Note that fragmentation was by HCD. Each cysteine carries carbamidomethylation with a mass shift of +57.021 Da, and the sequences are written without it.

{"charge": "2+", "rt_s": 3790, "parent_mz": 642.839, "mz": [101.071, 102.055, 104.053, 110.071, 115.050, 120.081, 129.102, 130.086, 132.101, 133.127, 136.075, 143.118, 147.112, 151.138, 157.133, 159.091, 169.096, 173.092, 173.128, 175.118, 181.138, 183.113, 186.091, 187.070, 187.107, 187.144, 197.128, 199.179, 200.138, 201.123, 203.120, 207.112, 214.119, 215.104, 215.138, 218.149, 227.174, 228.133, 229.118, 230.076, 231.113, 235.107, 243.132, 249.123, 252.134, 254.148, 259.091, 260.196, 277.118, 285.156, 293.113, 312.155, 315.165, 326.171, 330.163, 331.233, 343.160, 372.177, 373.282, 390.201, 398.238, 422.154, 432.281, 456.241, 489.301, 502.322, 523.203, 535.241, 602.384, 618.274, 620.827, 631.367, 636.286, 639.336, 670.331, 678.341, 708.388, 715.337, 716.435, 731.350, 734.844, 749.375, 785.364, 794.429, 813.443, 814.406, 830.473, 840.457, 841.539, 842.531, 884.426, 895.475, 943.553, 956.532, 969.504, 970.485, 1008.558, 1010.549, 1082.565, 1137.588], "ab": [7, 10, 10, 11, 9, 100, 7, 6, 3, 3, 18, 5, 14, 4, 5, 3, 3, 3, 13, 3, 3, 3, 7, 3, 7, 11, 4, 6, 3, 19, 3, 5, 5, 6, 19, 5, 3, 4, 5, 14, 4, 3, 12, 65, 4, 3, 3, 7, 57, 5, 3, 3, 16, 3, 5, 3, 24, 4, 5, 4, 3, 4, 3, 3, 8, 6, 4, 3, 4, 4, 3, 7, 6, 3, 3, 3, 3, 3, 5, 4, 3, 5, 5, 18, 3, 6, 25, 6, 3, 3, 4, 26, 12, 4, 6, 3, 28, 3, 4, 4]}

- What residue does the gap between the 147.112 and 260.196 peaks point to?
  Observed 113.084, residue mass 113.084, matched to leucine or isoleucine (L/I).

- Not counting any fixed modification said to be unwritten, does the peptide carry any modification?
  No, none to report.

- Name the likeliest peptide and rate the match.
  FELTYEELLK [99%]

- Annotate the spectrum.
  m/z 147.112: y1
m/z 260.196: y2
m/z 373.282: y3
m/z 502.322: y4
m/z 631.367: y5
m/z 794.429: y6
m/z 895.475: y7
m/z 1008.558: y8
m/z 277.118: b2
m/z 390.201: b3
m/z 129.102: y1-18
m/z 130.086: y1-17
m/z 249.123: a2
m/z 187.144: internal-LT-28
m/z 197.128: internal-LT-18
m/z 199.179: internal-LL-28
m/z 215.138: internal-LT
m/z 227.174: internal-LL
m/z 243.132: internal-EL
m/z 259.091: internal-EE
m/z 293.113: internal-YE
m/z 372.177: internal-EEL
m/z 422.154: internal-YEE
m/z 523.203: internal-TYEE
m/z 535.241: internal-YEEL
m/z 102.055: E immonium
m/z 120.081: F immonium
m/z 136.075: Y immonium

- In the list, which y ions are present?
  y1, y2, y3, y4, y5, y6, y7 and y8.

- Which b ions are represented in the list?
  b2 and b3.

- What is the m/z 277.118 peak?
  The peak at m/z 277.118 is b2: the first 2 residues (FE), charge 1+.